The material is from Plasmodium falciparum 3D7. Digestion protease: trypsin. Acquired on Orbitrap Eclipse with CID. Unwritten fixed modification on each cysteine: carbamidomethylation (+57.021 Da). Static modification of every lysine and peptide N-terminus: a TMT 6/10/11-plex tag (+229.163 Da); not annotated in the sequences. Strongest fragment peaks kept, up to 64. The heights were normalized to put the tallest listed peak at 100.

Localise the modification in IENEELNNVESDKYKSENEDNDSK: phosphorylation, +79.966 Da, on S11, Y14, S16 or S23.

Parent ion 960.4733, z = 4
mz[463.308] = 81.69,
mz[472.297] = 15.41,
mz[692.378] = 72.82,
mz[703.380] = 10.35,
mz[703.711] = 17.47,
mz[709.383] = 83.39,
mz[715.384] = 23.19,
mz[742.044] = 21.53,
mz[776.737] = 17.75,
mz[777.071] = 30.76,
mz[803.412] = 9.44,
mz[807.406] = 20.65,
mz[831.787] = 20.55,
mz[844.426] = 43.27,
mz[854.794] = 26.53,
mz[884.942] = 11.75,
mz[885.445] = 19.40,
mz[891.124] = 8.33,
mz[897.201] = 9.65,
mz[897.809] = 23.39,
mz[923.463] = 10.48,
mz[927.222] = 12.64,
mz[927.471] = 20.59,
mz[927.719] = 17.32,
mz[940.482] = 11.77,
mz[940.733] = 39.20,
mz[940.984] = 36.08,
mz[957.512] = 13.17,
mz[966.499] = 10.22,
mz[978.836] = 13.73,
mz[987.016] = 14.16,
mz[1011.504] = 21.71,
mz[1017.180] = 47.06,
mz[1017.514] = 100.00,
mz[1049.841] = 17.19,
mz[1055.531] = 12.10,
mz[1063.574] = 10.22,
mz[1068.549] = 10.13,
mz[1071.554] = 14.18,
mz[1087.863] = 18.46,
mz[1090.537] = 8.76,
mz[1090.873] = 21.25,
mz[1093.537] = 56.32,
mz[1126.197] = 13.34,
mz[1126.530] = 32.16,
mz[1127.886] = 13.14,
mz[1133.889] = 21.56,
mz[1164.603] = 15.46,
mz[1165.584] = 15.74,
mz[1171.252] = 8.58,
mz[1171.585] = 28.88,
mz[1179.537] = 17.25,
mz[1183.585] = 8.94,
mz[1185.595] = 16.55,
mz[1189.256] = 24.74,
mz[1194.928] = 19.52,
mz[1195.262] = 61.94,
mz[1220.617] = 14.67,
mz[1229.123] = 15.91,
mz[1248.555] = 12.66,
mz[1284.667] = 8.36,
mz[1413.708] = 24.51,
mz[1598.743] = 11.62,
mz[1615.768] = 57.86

There is a fit between b15+++ at 831.787 and b14++ at 1068.549 and S16, and none between b15+++ at 831.787 and b14++ at 1068.549 and Y14. ion(s): y12+++ at 742.044, b15+++ at 831.787 and b12+ at 1615.768 | fits: S16 | does not fit: S11. The observation of y2+ at 463.308, y4+ at 692.378 and b19+++ at 1011.504 is consistent with S16 and inconsistent with S23. S16 is the site: IENEELNNVESDKYKS(+79.97)ENEDNDSK.

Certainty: 0.99
What each peak is:
- y2+, 463.308
- b2+, 472.297
- y4+, 692.378
- b4+, 715.384
- y12+++, 742.044
- y10-H3PO4++, 803.412
- y5+, 807.406
- b15+++, 831.787
- b5+, 844.426
- y11-H3PO4++, 884.942
- y11-H3PO4++ 13C, 885.445
- b6-NH3+, 940.482
- b6+, 957.512
- b13++, 987.016
- b19+++, 1011.504
- b20+++, 1049.841
- y12-H3PO4++, 1063.574
- b14++, 1068.549
- b7+, 1071.554
- b21+++, 1087.863
- b22+++, 1126.197
- b22+++ 13C, 1126.530
- y14-H3PO4++, 1164.603
- y8+, 1179.537
- b8+, 1185.595
- y15-H3PO4++, 1229.123
- y9-H3PO4+, 1248.555
- b9+, 1284.667
- b10+, 1413.708
- b12-NH3+, 1598.743
- b12+, 1615.768